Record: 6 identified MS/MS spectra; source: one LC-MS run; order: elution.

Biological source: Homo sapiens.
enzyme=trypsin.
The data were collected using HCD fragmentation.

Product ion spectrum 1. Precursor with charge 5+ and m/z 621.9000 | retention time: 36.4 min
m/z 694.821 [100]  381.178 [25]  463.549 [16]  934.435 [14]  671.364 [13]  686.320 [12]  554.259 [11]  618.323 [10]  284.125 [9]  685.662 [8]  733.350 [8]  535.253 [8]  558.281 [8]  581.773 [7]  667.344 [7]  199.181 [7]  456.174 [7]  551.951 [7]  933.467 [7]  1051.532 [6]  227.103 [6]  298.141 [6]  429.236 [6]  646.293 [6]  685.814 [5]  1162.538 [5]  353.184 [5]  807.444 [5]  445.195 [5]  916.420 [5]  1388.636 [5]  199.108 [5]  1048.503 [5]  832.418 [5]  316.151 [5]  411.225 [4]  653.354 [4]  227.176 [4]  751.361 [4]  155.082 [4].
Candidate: LLDSLEPPGEPGPSTNIPENDTVDGREEK
Chance of being right: 90%
Cleavages seen: 13 of 28
Source protein: Protein TFG (TFG, Q92734)
Organism: Homo sapiens
Peak labels: 155.082 -> int PG | 199.108 -> int EP-CO | 199.181 -> a2 | 227.103 -> int EP | 227.176 -> b2 | 284.125 -> int PGE | 298.141 -> int LDS-H2O | 316.151 -> int LDS | 381.178 -> int EPPG | 411.225 -> b4-H2O | 429.236 -> b4 | 445.195 -> int DSLE | 456.174 -> int PEND | 463.549 -> y12+++ | 535.253 -> int PPGEPG | 554.259 -> int PGPSTN | 581.773 -> y10++ | 618.323 -> y5 | 646.293 -> y11++ | 653.354 -> b6-H2O | 671.364 -> b6 | 685.662 -> y19+++ | 685.814 -> y12-H2O++ | 694.821 -> y12++ | 733.350 -> y6 | 751.361 -> y13++ | 832.418 -> y7 | 933.467 -> y8 | 1048.503 -> y9 | 1051.532 -> b10 | 1162.538 -> y10 | 1388.636 -> y12

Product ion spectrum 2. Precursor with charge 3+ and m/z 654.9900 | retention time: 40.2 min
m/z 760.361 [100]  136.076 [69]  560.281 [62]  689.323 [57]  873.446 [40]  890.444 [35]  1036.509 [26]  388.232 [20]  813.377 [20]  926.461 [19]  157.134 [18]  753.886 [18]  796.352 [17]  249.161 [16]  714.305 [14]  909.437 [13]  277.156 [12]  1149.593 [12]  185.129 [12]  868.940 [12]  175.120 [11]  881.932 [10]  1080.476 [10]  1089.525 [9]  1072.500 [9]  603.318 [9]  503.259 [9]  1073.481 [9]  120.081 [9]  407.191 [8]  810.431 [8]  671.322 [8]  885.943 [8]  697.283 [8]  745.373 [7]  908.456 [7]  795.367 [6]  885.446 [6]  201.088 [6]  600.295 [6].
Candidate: INGDGQEVLYLAEGDNVR with an M+1 precursor
Chance of being right: 90%
Cleavages seen: 10 of 17
Source protein: V-set and immunoglobulin domain-containing protein 8 (VSIG8, P0DPA2)
Organism: Homo sapiens
Peak labels: 136.076 -> Imm-Y | 157.134 -> int LA-CO | 175.120 -> y1 | 185.129 -> int LA | 201.088 -> int AE | 249.161 -> int LY-CO | 277.156 -> int LY | 388.232 -> y3 | 503.259 -> y4 | 560.281 -> y5 | 689.323 -> y6 | 697.283 -> b7-NH3 | 714.305 -> b7 | 760.361 -> y7 | 795.367 -> b8-H2O | 796.352 -> b8-NH3 | 813.377 -> b8 | 873.446 -> y8 | 908.456 -> b9-H2O | 909.437 -> b9-NH3 | 926.461 -> b9 | 1036.509 -> y9 | 1072.500 -> b10-NH3 | 1089.525 -> b10 | 1149.593 -> y10

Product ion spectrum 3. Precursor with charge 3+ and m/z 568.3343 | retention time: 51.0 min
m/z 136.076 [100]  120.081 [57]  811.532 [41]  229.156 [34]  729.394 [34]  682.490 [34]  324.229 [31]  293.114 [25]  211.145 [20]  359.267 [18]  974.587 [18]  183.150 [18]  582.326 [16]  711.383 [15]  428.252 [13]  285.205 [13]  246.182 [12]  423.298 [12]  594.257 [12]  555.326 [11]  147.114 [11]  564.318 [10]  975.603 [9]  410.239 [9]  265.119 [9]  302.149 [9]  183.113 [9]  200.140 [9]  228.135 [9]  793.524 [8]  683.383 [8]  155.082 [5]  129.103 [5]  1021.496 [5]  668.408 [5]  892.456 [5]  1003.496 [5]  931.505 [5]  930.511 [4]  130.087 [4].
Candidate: QVLSPGFYEIPILVK
Chance of being right: 99%
Cleavages seen: 10 of 14
Source protein: Desmoglein-4 (DSG4, Q86SJ6)
Organism: Homo sapiens
Peak labels: 120.081 -> Imm-F | 129.103 -> y1-H2O | 130.087 -> y1-NH3 | 136.076 -> Imm-Y | 147.114 -> y1 | 155.082 -> int PG | 183.150 -> int IP-CO | 200.140 -> a2 | 211.145 -> int IP | 228.135 -> b2 | 229.156 -> y2-NH3 | 246.182 -> y2 | 265.119 -> int YE-CO | 285.205 -> y5++ | 293.114 -> int YE | 302.149 -> int PGF | 324.229 -> int IPI | 359.267 -> y3 | 410.239 -> b4-H2O | 423.298 -> int PILV | 428.252 -> b4 | 564.318 -> b6-H2O | 582.326 -> b6 | 594.257 -> int PGFYE | 682.490 -> y6 | 711.383 -> b7-H2O | 729.394 -> b7 | 793.524 -> y7-H2O | 811.532 -> y7 | 892.456 -> b8 | 974.587 -> y8 | 1003.496 -> b9-H2O | 1021.496 -> b9

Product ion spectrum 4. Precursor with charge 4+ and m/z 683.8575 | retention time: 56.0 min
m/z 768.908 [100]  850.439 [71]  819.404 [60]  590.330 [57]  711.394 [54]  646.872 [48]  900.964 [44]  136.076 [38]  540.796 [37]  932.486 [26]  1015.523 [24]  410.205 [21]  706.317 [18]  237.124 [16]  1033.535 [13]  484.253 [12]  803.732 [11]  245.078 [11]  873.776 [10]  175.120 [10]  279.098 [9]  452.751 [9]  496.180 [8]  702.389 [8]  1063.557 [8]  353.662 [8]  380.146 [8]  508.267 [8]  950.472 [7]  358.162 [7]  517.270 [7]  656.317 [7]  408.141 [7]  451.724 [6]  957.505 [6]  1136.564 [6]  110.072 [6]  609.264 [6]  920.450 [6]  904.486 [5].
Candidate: IPIHNEDITYDELVLMMQRVFR
Chance of being right: 99%
Cleavages seen: 13 of 21
Source protein: Protein TFG (TFG, Q92734)
Organism: Homo sapiens
Peak labels: 110.072 -> Imm-H | 136.076 -> Imm-Y | 175.120 -> y1 | 245.078 -> int ED | 279.098 -> int YD | 358.162 -> int EDI | 380.146 -> int TYD | 408.141 -> int YDE | 410.205 -> b7++ | 484.253 -> y7++ | 496.180 -> int HNED | 508.267 -> b9-H2O++ | 517.270 -> b9++ | 540.796 -> y8++ | 590.330 -> y9++ | 646.872 -> y10++ | 656.317 -> b11++ | 702.389 -> y11-H2O++ | 706.317 -> int PIHNED | 711.394 -> y11++ | 768.908 -> y12++ | 803.732 -> y19+++ | 819.404 -> b7 | 850.439 -> y13++ | 873.776 -> y21+++ | 900.964 -> y14++ | 904.486 -> a8 | 932.486 -> b8 | 950.472 -> y7-NH3 | 957.505 -> y15++ | 1015.523 -> b9-H2O | 1033.535 -> b9 | 1063.557 -> y8-NH3 | 1136.564 -> y18++

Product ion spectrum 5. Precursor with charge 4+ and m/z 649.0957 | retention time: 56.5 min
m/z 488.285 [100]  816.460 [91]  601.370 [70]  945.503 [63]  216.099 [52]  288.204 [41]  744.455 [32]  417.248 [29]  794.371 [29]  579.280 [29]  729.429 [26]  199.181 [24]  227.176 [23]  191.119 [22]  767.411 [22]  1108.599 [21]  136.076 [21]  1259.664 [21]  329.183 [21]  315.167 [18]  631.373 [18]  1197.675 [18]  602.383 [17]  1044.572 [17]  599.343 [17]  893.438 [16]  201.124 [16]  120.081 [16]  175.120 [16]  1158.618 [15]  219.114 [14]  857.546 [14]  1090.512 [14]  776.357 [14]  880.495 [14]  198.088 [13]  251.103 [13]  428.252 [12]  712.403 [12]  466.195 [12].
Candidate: YSSQLSQVQSLITNVESQLAEIR
Chance of being right: 99%
Cleavages seen: 16 of 22
Peak labels: 136.076 -> Imm-Y | 175.120 -> y1 | 198.088 -> int SQ-H2O | 199.181 -> int LI-CO | 201.124 -> int LS | 216.099 -> int SQ | 227.176 -> int LI | 251.103 -> b2 | 288.204 -> y2 | 315.167 -> int SQV | 329.183 -> int SQL | 417.248 -> y3 | 428.252 -> int LSQV | 466.195 -> b4 | 488.285 -> y4 | 579.280 -> b5 | 601.370 -> y5 | 712.403 -> y6-NH3 | 729.429 -> y6 | 776.357 -> b7-H2O | 794.371 -> b7 | 816.460 -> y7 | 893.438 -> b8 | 945.503 -> y8 | 1044.572 -> y9 | 1090.512 -> b10-H2O | 1158.618 -> y10 | 1259.664 -> y11

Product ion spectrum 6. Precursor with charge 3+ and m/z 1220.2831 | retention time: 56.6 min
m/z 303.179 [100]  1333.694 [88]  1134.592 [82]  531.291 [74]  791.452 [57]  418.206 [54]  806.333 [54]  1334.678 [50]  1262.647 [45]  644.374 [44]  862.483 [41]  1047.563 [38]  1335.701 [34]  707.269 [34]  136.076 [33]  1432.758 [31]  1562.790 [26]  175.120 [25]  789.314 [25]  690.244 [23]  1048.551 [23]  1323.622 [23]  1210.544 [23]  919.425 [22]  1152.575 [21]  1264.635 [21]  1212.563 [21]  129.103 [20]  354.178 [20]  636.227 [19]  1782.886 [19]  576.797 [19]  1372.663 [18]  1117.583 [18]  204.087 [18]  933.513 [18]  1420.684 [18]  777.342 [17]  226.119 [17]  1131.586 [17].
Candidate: DGDYNAAVIQYLLLAEQGYEVAQSNAAFILDQR
Chance of being right: 90%
Cleavages seen: 19 of 32
Source protein: Protein sel-1 homolog 1 (SEL1L, Q9UBV2)
Organism: Homo sapiens
Peak labels: 136.076 -> Imm-Y | 175.120 -> y1 | 303.179 -> y2 | 418.206 -> y3 | 531.291 -> y4 | 636.227 -> b6 | 644.374 -> y5 | 690.244 -> b7-NH3 | 707.269 -> b7 | 789.314 -> b8-NH3 | 791.452 -> y6 | 806.333 -> b8 | 862.483 -> y7 | 919.425 -> b9 | 933.513 -> y8 | 1047.563 -> y9 | 1134.592 -> y10 | 1210.544 -> b11 | 1262.647 -> y11 | 1323.622 -> b12 | 1333.694 -> y12 | 1432.758 -> y13